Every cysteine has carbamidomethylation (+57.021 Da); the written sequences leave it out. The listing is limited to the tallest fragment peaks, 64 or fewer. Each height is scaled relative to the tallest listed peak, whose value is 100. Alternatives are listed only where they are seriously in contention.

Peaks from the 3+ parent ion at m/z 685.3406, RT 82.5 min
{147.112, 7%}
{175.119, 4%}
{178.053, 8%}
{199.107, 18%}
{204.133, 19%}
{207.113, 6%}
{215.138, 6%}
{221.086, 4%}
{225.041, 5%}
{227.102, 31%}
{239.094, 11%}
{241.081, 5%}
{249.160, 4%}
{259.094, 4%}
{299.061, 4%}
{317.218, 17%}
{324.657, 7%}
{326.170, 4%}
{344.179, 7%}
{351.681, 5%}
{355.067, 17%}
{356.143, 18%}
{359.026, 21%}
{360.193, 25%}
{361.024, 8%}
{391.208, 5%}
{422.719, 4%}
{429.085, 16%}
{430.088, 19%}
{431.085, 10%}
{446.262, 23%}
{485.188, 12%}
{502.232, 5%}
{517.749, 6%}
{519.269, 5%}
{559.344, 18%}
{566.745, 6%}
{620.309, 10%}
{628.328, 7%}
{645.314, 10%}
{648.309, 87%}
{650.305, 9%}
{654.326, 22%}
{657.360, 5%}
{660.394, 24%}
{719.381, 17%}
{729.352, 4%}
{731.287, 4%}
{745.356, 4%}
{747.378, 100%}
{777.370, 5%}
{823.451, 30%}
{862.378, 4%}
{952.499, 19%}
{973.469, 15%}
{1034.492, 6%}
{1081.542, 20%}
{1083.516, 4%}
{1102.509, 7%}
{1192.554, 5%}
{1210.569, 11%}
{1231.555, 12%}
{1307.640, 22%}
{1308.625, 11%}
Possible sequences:
- SFRQEVPEEEYTIELGK: 0.99
Monoisotopic mass: 2053.0004 Da
Precursor mass error: -0.2 ppm
Intensity explained: 72%
Bonds covered: 14 of 16
Observed mass: 2053.000 Da
Residues the ladder does not order: S1-R3
Peak identities:
m/z 747.378: b6
m/z 648.309: b5
m/z 227.102: int(PE)
m/z 823.451: y7
m/z 660.394: y6
m/z 446.262: y4
m/z 654.326: y11^2
m/z 1307.640: y11
m/z 1081.542: y9
m/z 204.133: y2
m/z 952.499: y8
m/z 559.344: y5
m/z 356.143: int(PEE)
m/z 199.107: int(PE-28)
m/z 317.218: y3
m/z 719.381: a6
m/z 973.469: b8
m/z 485.188: int(PEEE)
m/z 1231.555: b10
m/z 1210.569: y10
m/z 645.314: y11-18^2
m/z 147.112: y1
m/z 344.179: int(TIE)
m/z 1102.509: b9
m/z 324.657: b5^2
m/z 215.138: int(TI)
m/z 207.113: a2
m/z 519.269: b4
m/z 1192.554: y10-18
m/z 241.081: int(EE-18)
m/z 391.208: b3
m/z 502.232: b4-17
m/z 326.170: int(EVP)
m/z 422.719: b7^2
m/z 259.094: int(EE)

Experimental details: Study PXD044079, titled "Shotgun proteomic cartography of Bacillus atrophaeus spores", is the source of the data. Material from Bacillus atrophaeus ATCC 9372 was analysed. Sample conditions: strain: ATCC 9372; material: spores; extract: SDS-PAGE single band, trypsin digest. Proteolytic enzyme: trypsin. Measured on Q Exactive HF.